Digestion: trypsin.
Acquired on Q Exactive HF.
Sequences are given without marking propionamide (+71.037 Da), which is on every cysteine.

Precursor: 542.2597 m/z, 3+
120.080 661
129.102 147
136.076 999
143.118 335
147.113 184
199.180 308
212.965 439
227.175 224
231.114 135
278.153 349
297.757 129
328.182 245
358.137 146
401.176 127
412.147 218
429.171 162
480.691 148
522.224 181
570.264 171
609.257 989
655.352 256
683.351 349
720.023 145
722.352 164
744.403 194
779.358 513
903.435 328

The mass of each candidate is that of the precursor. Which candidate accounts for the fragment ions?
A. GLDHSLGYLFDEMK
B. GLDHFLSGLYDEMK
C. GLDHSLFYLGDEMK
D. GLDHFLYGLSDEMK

Option D.

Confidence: 99%
Ions assigned: 147.11 y1 | 278.15 y2 | 522.22 y4 | 609.26 y5 | 779.36 y7 | 570.26 b5 | 683.35 b6 | 903.44 b8 | 129.10 y1-H2O | 143.12 a2 | 655.35 a6 | 120.08 imm. F | 136.08 imm. Y